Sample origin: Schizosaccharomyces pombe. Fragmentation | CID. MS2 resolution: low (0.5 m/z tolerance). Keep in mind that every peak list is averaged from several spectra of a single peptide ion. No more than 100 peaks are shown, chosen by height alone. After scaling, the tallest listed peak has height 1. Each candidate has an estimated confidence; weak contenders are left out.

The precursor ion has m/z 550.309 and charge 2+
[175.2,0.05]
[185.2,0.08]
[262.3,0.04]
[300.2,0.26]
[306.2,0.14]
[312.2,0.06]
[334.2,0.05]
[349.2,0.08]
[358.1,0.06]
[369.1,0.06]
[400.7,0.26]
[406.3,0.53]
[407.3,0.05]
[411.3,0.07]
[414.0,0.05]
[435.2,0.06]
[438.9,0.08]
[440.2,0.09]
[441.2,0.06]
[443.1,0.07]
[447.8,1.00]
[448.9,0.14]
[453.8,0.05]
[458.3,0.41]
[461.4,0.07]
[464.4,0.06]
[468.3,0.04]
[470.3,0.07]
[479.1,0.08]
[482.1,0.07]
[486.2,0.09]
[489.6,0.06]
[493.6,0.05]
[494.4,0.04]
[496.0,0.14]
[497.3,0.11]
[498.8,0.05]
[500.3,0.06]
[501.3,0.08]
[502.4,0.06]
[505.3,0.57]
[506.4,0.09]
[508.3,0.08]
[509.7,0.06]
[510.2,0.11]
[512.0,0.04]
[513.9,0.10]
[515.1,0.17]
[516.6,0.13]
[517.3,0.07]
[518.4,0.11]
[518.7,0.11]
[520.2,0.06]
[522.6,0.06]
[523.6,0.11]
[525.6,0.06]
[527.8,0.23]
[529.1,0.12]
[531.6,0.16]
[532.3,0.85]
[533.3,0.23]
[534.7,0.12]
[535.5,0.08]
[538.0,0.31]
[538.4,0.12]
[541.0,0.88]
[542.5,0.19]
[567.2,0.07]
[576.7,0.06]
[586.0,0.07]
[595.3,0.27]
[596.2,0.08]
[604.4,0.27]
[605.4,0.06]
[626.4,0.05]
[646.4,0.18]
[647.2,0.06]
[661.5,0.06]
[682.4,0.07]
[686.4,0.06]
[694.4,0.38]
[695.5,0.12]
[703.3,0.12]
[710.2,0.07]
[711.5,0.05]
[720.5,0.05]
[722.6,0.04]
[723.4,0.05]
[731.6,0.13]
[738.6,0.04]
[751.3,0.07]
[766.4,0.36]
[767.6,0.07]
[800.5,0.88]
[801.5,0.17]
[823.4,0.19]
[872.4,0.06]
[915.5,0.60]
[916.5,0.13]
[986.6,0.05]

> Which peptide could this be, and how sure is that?
LADPVVVGSSR
Match probability: 99%

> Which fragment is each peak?
175.2 is y1, 185.2 is b2, 262.3 is y2, 300.2 is b3, 349.2 is y3, 406.3 is y4, 407.3 is y4 13C, 458.3 is y9^2, 468.3 is a5, 505.3 is y5, 506.4 is y5 13C, 541.0 is p-H2O^2, 595.3 is b6, 596.2 is b6 13C, 604.4 is y6, 605.4 is y6 13C, 686.4 is y7-NH3, 694.4 is b7, 695.5 is b7 13C, 703.3 is y7, 800.5 is y8, 801.5 is y8 13C, 915.5 is y9, 916.5 is y9 13C, 986.6 is y10

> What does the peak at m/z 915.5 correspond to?
The ion observed at m/z 915.5 is y9. It represents the last 9 residues (DPVVVGSSR), charge 1+.

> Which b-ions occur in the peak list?
b2, b3, b6 and b7.